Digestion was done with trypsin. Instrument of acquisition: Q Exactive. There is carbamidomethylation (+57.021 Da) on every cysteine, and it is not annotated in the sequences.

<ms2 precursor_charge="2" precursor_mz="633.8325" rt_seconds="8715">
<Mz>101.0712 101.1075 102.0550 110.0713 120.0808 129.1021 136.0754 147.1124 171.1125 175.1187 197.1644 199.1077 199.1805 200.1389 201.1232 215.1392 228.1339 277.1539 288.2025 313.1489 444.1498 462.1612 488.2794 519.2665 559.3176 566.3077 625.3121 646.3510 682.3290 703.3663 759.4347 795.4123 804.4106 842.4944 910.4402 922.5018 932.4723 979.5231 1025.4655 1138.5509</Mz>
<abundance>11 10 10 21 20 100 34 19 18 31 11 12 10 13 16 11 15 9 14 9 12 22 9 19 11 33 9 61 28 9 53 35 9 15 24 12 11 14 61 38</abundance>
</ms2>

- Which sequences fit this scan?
  #1 KLDDLYGTWR, 90%

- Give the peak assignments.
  {"y8": 1025.4655, "y9": 1138.5509, "y6": 795.4123, "imm Y": 136.0754, "y1": 175.1187, "y5": 682.3290, "y7": 910.4402, "y4": 519.2665, "a1": 101.1075, "precursor-17^2": 625.3121}
Likely also present: DGNGYISAAELR, charge 2, m/z 633.31; its peaks: y2 288.2025, y4 488.2794, y5 559.3176, y6 646.3510, y7 759.4347, y8 922.5018, y9 979.5231